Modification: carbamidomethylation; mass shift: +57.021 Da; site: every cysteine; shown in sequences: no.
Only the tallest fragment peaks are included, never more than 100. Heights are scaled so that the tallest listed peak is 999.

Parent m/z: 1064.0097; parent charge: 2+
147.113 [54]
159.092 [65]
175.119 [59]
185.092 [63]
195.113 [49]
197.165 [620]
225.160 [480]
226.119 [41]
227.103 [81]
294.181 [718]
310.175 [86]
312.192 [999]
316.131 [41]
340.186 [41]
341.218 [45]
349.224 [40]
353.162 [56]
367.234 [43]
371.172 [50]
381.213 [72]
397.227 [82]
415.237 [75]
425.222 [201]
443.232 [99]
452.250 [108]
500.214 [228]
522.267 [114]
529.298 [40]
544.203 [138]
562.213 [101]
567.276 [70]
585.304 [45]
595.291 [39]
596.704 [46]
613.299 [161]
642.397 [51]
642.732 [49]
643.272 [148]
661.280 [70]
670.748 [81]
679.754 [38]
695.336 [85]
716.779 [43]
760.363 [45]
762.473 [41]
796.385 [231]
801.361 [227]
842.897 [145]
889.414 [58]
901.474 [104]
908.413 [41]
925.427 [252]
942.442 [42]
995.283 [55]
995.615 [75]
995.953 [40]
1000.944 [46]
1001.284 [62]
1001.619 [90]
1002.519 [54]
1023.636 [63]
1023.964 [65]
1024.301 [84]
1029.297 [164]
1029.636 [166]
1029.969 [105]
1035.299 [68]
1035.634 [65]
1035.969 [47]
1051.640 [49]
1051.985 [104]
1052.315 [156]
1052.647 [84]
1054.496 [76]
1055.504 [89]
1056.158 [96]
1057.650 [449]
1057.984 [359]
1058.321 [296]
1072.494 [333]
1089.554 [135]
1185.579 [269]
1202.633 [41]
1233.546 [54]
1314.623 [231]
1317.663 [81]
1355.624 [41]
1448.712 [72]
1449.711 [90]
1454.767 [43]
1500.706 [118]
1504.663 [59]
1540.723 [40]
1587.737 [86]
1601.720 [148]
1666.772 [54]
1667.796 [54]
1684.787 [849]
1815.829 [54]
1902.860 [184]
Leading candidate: (+26)-VVSMPSWELFETQDAAYK
Confidence in the match: 85%
Modifications: an acetaldehyde adduct on the N-terminus; Calculated mass: 2126.0030 Da; Share of listed intensity explained: 56%; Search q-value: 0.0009; Organism: Synechocystis sp.; Precursor neutral mass: 2126.005 Da
Peak identities:
mz,ion
147.11,y(1)
159.09,imm. W
185.09,PS internal
197.17,a(2)
225.16,b(2)
294.18,b(3)-18
310.18,y(2)
312.19,b(3)
316.13,WE internal
353.16,PSW-18 internal
371.17,PSW internal
381.21,y(3)
415.24,a(4)
425.22,b(4)-18
443.23,b(4)
452.25,y(4)
500.21,PSWE internal
567.28,y(5)
613.30,PSWEL internal
695.34,y(6)
760.36,PSWELF internal
796.39,y(7)
842.90,y(14)^2
908.41,y(15)^2
925.43,y(8)
942.44,b(8)
1072.49,y(9)
1185.58,y(10)
1314.62,y(11)
1500.71,y(12)
1587.74,y(13)
1666.77,y(14)-18
1684.79,y(14)
1815.83,y(15)
1902.86,y(16)

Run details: This one is from Synechocystis sp. PCC 6803 substr. GT-I. Experimental condition: strain: PCC 6803 substrain GT-I; material: cells; medium: BG-11; setting: turbidostat photobioreactor, artificial day-night light regime, 7% CO2. Protease for the digest: trypsin. These are HCD spectra acquired on Q Exactive HF.